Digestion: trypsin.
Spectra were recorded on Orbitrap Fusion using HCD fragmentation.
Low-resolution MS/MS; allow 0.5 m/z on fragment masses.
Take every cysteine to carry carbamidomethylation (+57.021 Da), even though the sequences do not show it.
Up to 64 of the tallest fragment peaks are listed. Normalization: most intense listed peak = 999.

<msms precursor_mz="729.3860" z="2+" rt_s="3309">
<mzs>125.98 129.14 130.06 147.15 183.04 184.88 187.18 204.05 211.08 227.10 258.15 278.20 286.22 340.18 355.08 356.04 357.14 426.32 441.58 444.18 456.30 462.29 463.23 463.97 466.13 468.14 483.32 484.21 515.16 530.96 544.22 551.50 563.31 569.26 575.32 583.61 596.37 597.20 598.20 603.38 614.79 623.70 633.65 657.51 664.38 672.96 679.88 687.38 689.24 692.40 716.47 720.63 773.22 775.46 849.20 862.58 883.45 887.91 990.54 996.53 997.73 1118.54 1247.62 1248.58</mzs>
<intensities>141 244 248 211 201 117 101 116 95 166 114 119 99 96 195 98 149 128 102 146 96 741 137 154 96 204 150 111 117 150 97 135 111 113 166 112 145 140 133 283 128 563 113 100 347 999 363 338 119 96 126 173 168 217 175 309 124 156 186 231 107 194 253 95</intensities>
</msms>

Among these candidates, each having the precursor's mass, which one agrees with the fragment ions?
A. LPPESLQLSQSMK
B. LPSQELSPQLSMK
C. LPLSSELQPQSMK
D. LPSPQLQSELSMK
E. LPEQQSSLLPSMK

Result: E, LPEQQSSLLPSMK. The number of matched b and y ions is 7 for A, 6 for B, 5 for C, 6 for D and 16 for E.

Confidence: 0.99
Peak annotations: {"y1": 147.15, "y2": 278.20, "y4": 462.29, "y5": 575.32, "y7": 775.46, "y8": 862.58, "y9": 990.54, "y10": 1118.54, "y11": 1247.62, "y12²⁺": 672.96, "b2": 211.08, "b3": 340.18, "b4": 468.14, "b5": 596.37, "b8": 883.45, "b9": 996.53, "y1-H2O": 129.14, "y1-NH3": 130.06, "p-H2O²⁺": 720.63, "y4 13C": 463.23, "b9 13C": 997.73, "y11 13C": 1248.58}